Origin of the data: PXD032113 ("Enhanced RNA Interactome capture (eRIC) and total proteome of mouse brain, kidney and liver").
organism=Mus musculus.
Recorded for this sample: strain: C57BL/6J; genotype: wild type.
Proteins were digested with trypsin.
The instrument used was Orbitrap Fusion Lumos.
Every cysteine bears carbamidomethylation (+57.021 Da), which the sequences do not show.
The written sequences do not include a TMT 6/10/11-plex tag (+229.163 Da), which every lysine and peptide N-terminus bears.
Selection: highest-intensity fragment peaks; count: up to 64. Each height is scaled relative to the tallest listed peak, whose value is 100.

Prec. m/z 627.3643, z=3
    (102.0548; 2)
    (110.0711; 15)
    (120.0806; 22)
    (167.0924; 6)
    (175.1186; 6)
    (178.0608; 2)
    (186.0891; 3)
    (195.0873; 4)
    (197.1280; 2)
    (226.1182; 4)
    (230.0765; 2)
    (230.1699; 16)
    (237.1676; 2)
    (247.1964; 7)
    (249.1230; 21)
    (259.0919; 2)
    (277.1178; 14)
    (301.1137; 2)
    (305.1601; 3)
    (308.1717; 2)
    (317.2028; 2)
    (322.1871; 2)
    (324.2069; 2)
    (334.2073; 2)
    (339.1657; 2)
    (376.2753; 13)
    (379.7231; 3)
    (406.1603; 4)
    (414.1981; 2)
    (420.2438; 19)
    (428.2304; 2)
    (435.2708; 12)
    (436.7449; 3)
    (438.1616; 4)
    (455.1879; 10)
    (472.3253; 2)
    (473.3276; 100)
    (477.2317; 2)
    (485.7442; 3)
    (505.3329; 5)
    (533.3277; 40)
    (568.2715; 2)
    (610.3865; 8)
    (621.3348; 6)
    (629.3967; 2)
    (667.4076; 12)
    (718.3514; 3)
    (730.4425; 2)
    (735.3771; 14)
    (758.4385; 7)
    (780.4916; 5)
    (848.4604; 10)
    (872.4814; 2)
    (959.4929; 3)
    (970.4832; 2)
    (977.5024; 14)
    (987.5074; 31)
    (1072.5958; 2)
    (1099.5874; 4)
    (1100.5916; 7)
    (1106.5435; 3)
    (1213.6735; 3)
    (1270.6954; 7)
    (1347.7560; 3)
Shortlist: {"W[Trp->Kynurenin]LPQNDLLGHPK": "tentative, 60%", "W[Trp->Kynurenin]IPQNDLLGHPK": "doubtful, 30%"}
I/L variants: identical fragment masses.
Peak identities for the first candidate: 376.2753 = y1; 473.3276 = y2; 237.1676 = y2^2+; 610.3865 = y3; 667.4076 = y4; 334.2073 = y4^2+; 780.4916 = y5; 1347.7560 = y10; 420.2438 = b1; 533.3277 = b2; 758.4385 = b4; 872.4814 = b5; 987.5074 = b6; 1100.5916 = b7; 1213.6735 = b8; 1270.6954 = b9; 970.4832 = b6-NH3; 505.3329 = a2; 730.4425 = a4; 1072.5958 = a7; 167.0924 = internal-GH-CO; 195.0873 = internal-GH; 226.1182 = internal-PQ; 230.0765 = internal-ND; 308.1717 = internal-LGH; 455.1879 = internal-PQND; 568.2715 = internal-PQNDL; 110.0711 = imm. H; 230.1699 = whole tag